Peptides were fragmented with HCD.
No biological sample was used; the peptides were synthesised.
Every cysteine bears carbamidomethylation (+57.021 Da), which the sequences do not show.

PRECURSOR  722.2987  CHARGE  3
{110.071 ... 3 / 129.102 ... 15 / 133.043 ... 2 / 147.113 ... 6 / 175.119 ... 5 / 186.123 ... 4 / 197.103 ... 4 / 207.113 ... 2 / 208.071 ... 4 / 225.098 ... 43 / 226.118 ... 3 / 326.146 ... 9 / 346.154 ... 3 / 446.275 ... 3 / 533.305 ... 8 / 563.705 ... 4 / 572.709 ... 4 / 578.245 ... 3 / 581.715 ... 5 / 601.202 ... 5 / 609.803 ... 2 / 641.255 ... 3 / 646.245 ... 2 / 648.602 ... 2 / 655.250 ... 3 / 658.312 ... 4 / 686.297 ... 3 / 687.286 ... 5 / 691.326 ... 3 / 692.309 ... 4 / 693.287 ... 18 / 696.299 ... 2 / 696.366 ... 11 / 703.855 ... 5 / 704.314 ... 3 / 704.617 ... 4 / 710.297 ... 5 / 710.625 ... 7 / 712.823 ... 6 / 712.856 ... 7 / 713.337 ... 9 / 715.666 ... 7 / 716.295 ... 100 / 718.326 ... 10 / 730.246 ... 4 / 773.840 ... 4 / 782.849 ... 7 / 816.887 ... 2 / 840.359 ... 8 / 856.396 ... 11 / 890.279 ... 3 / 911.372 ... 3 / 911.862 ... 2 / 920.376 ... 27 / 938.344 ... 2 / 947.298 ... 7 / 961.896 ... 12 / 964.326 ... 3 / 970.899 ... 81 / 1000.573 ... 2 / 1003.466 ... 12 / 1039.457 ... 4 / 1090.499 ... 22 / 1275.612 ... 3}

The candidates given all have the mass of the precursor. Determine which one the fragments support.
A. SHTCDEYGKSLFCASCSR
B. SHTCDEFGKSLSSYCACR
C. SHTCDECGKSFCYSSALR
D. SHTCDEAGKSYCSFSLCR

C. b and y ion matches: 10 for A, 10 for B, 22 for C and 10 for D.

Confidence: secure, 99%
Labelled peaks: 716.30 prec-H2O 3+, 970.90 y16 2+, 225.10 b2, 920.38 y15 2+, 1090.50 y9, 693.29 y17 3+, 1003.47 y8, 961.90 y16-H2O 2+, 696.37 y6, 856.40 y7, 718.33 y12 2+, 326.15 b3, 533.31 y5, 840.36 y14 2+, 782.85 y13 2+, 947.30 b8, 175.12 y1, 601.20 b5, 581.72 b10 2+, 730.25 b6, 197.10 a2, 186.12 internal GK, 572.71 b10-H2O 2+, 773.84 y13-H2O 2+, 1275.61 y11, 655.25 b11 2+, 890.28 b7, 911.37 y15-H2O 2+, 110.07 immonium H, 446.28 y4, 346.15 internal CGK, 646.25 b11-H2O 2+, 609.80 y10 2+, 911.86 y15-NH3 2+, 133.04 immonium C(cam)